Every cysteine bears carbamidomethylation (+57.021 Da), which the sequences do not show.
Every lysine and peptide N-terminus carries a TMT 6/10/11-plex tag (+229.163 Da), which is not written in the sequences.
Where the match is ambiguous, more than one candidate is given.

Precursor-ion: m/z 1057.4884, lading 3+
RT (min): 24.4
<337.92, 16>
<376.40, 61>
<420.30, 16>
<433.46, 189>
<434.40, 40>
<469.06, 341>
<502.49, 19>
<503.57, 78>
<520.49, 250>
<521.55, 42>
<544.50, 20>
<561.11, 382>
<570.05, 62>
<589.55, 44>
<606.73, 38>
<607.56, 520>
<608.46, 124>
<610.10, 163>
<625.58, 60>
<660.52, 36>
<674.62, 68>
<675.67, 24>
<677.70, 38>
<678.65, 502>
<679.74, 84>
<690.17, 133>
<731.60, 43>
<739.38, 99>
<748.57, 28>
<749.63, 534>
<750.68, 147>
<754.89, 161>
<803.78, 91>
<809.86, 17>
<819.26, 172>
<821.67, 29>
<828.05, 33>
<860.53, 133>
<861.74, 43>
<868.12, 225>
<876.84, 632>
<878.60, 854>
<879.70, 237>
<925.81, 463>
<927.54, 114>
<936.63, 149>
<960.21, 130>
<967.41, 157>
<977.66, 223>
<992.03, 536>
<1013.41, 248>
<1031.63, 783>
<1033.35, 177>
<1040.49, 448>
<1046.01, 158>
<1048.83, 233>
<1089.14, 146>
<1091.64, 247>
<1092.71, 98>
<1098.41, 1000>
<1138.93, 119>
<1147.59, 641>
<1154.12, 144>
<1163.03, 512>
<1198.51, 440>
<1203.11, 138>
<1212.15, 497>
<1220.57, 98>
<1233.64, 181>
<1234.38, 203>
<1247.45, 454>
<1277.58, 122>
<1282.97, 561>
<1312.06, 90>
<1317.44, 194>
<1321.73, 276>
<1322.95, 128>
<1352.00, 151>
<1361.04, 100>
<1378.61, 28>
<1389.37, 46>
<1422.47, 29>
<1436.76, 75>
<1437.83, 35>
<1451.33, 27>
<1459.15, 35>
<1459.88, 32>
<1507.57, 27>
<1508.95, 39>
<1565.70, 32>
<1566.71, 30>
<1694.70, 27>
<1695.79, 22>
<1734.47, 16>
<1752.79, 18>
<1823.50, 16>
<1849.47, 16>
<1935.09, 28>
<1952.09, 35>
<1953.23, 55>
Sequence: SKFDS(ph)DEEEEDTENVEAASSGK (more likely than not); S(ph)KFDSDEEEEDTENVEAASSGK (less likely)
Source protein: Arginine/serine-rich protein PNISR (PNISR, Q8TF01)
Observed mass: 3169.443 Da
Ions assigned for the first candidate:
| m/z | ion |
|---|---|
| 376.40 | y1 |
| 433.46 | y2 |
| 434.40 | y2 M+1 |
| 469.06 | b4++ |
| 520.49 | y3 |
| 521.55 | y3 M+1 |
| 561.11 | b6-H3PO4++ |
| 589.55 | y4-H2O |
| 607.56 | y4 |
| 608.46 | y4 M+1 |
| 610.10 | b6++ |
| 625.58 | b7-H3PO4++ |
| 660.52 | y5-H2O |
| 674.62 | b2 |
| 675.67 | b2 M+1 |
| 678.65 | y5 |
| 679.74 | y5 M+1 |
| 690.17 | b8-H3PO4++ |
| 731.60 | y6-H2O |
| 749.63 | y6 |
| 750.68 | y6 M+1 |
| 803.78 | b9++ or b3-H2O |
| 819.26 | b10-H3PO4++ |
| 821.67 | b3 |
| 860.53 | y7-H2O |
| 868.12 | b10++ |
| 876.84 | b11-H3PO4++ |
| 878.60 | y7 |
| 879.70 | y7 M+1 |
| 925.81 | b11++ |
| 936.63 | b4 |
| 977.66 | y8 |
| 1031.63 | b13-H2O++ |
| 1040.49 | b13++ |
| 1048.83 | b14-H3PO4++ |
| 1091.64 | y9 |
| 1092.71 | y9 M+1 |
| 1098.41 | b15-H3PO4++ |
| 1198.51 | b17-H3PO4++ |
| 1220.57 | y10 |
| 1233.64 | b18-H3PO4++ |
| 1247.45 | b17++ |
| 1277.58 | b19-H3PO4++ |
| 1282.97 | b18++ |
| 1317.44 | b19-H2O++ |
| 1321.73 | y11 |
| 1389.37 | b21-H2O++ |
| 1436.76 | y12 |
| 1437.83 | y12 M+1 |
| 1459.88 | b8-NH3 |
| 1565.70 | y13 |
| 1566.71 | y13 M+1 |
| 1935.09 | y16-H2O |
| 1953.23 | y16 |

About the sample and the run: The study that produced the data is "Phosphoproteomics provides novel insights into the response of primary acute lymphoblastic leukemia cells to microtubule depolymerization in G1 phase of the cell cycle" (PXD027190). Sample source (organism): Homo sapiens. Experimental condition: strain: ALL-5 primary acute lymphoblastic leukemia cells; material: cells (G1 phase, elutriated); health: acute lymphoblastic leukemia; medium: Iscove's Modified Dulbecco's Medium with supplements; extract: phosphopeptide enriched (TiO2 and Fe-NTA). Proteolysis: trypsin. For these measurements the instrument was Orbitrap Fusion Lumos. Fragment m/z values are accurate only to about 0.5.